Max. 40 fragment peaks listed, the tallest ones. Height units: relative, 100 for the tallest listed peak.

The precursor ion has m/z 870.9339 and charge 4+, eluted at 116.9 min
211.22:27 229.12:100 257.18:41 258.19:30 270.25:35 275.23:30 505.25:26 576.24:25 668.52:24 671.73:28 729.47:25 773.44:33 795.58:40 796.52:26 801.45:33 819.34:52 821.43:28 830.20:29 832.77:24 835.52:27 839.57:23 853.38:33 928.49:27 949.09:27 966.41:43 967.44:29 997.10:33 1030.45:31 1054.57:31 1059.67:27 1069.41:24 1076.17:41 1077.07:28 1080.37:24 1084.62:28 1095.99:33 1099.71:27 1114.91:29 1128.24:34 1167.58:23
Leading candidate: [+42.0106]-TIFTGHTAVVEDVSWHLLHESLFGSVADDQK (0.30); alternatively another sequence or form (0.70)
Measured neutral mass: 3479.706 Da
Ion assignments: a2 at 229.12; b2 at 257.18; y2 at 275.23; y4 or b4 at 505.25; y5 at 576.24; b19³⁺ at 729.47; y14²⁺ at 773.44; b21³⁺ or y8-H2O at 801.45; y8 at 819.34; y15²⁺ at 830.20; b8-H2O at 853.38; y25³⁺ at 928.49; y9 at 966.41; y9 13C at 967.44; b10 at 1069.41; y19²⁺ or b19-H2O²⁺ at 1084.62

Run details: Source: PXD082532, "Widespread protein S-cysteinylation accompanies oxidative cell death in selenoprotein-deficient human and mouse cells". Species in the dataset: Homo sapiens and Mus musculus. Sample details: extract: in-gel tryptic digest. For digestion, trypsin was used. Recorded with HCD fragmentation (instrument: Orbitrap Fusion Lumos). Fragments were measured at unit resolution, so match them within 0.5 m/z.